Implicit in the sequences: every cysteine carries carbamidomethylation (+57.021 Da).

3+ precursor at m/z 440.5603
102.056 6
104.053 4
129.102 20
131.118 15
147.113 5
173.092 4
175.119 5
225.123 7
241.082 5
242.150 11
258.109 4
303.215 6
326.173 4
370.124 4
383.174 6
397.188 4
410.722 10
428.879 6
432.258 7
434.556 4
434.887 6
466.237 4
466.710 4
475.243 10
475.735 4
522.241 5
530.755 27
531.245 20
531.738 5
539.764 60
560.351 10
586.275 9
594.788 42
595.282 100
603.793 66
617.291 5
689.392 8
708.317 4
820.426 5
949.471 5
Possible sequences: {"IQEEMEKERK": "secure"}
Chemical formula: C54H94N16O20S
Cleavages seen: 9 of 9
Source protein: Unconventional myosin-VI (MYO6, Q9UM54)
Organism: Homo sapiens
Measured neutral mass: 1318.659 Da
Order not shown by the fragments: none
Fragment matches: 147.113 [y1]; 303.215 [y2]; 432.258 [y3]; 560.351 [y4]; 689.392 [y5]; 820.426 [y6]; 410.722 [y6^2]; 949.471 [y7]; 475.243 [y7^2]; 539.764 [y8^2]; 603.793 [y9^2]; 242.150 [b2]; 129.102 [y1-H2O]; 466.237 [y7-H2O^2]; 530.755 [y8-H2O^2]; 531.245 [y8-NH3^2]; 594.788 [y9-H2O^2]; 595.282 [y9-NH3^2]; 225.123 [b2-NH3]; 434.556 [p-H2O^3]; 434.887 [p-NH3^3]; 258.109 [int. QE]; 102.056 [imm. E]; 104.053 [imm. M]

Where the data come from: Organism(s): Homo sapiens. The sample: strain: HUVEC; material: endothelial cell lysate immunoprecipitate; treatment: untreated; time: 0 min; method: nanoLC-MS/MS Q Exactive, label-free DDA. Digestion: trypsin. Fragmentation was done with HCD.